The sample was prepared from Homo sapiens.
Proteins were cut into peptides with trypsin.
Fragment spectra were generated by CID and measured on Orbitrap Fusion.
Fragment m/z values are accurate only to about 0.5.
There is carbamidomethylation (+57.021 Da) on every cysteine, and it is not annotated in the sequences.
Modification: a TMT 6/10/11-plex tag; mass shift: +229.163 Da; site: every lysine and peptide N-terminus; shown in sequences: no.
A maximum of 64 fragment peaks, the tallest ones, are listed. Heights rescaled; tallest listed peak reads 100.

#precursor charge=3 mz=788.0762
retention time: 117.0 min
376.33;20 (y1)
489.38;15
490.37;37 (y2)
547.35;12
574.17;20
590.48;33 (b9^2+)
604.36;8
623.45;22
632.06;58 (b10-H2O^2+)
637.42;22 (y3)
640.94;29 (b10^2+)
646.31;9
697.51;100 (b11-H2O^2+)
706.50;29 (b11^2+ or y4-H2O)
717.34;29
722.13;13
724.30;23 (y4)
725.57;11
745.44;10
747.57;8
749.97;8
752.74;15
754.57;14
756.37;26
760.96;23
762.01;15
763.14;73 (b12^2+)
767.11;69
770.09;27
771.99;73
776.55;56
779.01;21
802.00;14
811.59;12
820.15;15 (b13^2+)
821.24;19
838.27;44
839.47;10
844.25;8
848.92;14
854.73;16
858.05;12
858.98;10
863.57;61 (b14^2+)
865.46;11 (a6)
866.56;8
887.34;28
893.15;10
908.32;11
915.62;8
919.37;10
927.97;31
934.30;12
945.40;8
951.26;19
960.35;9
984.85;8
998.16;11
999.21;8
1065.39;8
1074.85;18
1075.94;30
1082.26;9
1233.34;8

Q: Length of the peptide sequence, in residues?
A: A total of 17 residues.

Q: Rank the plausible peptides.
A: YNSALDTNATMINSFNK
Estimated confidence: firm

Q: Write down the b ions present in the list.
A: b9, b10, b12, b13 and b14.

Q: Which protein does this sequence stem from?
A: Zinc fingers and homeoboxes protein 2 (ZHX2, Q9Y6X8), residues 267 to 283.

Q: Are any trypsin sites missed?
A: Zero.